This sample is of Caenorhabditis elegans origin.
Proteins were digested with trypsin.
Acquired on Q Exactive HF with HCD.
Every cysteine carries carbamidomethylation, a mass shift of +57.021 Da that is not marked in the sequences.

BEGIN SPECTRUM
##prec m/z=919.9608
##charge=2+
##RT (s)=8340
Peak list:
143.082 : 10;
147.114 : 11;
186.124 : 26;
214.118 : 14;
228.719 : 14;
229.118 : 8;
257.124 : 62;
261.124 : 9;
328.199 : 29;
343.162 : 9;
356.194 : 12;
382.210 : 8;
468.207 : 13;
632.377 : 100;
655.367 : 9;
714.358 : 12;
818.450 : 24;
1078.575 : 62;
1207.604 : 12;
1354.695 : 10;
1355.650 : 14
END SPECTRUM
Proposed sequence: AANVEFEPYWPGLFAK (99%)
Chemical formula: C90H123N19O23 | Backbone bonds with an ion: 9 of 15 | Protein: Large ribosomal subunit protein P1 (rplp-1, P91913) | Precursor neutral mass: 1837.907 Da | Order taken from the database: P8-Y9, P11-A15
Interpreted peaks: y1+ (147.11), y6+ (632.38), y7+ (818.45), y9+ (1078.58), y10+ (1207.60), y11+ (1354.70), b2+ (143.08), b3+ (257.12), b4+ (356.19), b5-NH3+ (468.21), a4+ (328.20), int(NV-CO) (186.12), int(NV) (214.12), int(VE) (229.12), int(PY) (261.12), int(NVE) (343.16), int(PYWPGL) (714.36)